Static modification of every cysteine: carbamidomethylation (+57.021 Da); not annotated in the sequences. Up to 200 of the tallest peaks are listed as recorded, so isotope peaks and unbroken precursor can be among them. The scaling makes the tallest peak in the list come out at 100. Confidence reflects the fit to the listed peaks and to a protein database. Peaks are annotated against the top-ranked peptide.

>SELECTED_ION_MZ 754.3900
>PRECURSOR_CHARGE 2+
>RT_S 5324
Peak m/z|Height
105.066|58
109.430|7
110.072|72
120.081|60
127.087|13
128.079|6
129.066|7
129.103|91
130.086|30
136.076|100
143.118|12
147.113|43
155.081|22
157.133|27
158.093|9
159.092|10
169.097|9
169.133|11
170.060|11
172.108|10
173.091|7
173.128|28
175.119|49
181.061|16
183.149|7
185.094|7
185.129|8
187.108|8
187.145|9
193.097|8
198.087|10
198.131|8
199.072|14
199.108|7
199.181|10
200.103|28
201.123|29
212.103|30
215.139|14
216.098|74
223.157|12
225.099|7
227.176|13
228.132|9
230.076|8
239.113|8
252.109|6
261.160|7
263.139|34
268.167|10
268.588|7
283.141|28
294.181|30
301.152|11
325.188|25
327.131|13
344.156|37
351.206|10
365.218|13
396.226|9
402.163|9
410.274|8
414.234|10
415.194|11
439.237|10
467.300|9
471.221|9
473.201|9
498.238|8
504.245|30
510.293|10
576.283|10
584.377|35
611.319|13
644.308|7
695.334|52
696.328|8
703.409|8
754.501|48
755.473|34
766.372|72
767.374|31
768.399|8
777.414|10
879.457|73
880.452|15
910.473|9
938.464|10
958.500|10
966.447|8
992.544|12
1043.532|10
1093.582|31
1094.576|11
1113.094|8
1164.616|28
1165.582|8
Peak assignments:
147.113 → y1
294.181 → y2
365.218 → y3
695.334 → y6
766.372 → y7
879.457 → y8
992.544 → y9
1093.582 → y10
1164.616 → y11
216.098 → b2
344.156 → b3
415.194 → b4
129.103 → y1-H2O
130.086 → y1-NH3
198.087 → b2-H2O
199.072 → b2-NH3
327.131 → b3-NH3
611.319 → b6-H2O
283.141 → int QAT-H2O
301.152 → int QAT
402.163 → int ASNE
414.234 → int QATL
120.081 → Imm-F
767.374 → y7 13C
1094.576 → y10 13C
Candidate: SQQATLLASNEAFK (99%)
Chemical formula: C65H106N18O23; Theoretical neutral mass: 1506.7678 Da; Share of listed intensity explained: 41%; Bonds covered: 10 of 13; Protein match: B-cell receptor-associated protein 31 (BCAP31, P51572); Organism: Homo sapiens; Order taken from the database: S1-Q2, S9-E11

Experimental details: Biological source: Homo sapiens. Fragmented by HCD.